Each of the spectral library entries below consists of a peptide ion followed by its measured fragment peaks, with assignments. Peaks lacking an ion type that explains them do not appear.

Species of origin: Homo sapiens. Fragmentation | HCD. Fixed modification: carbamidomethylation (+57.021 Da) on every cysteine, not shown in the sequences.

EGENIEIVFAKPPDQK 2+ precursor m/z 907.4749
120.081:37 (imm(F))
129.102:141 (y1-H2O)
200.139:59 (int(AK))
215.138:37 (int(IE-CO))
243.134:51 (int(IE))
257.161:37 (y2-H2O)
258.145:57 (y2-NH3)
275.171:90 (y2)
298.103:35 (b3-H2O)
301.114:41 (int(GEN))
318.181:39 (int(VFA))
390.198:34 (y3)
412.145:139 (b4-H2O)
430.155:84 (b4)
487.251:37 (y4)
515.245:70 (a5)
525.229:41 (b5-H2O)
543.237:54 (b5)
566.292:99 (y5-H2O)
584.303:999 (y5)
654.269:56 (b6-H2O)
672.276:39 (b6)
712.400:125 (y6)
930.492:104 (y8)
1029.556:80 (y9)
1142.641:107 (y10)
1271.675:70 (y11)
Confidence in the match: 99%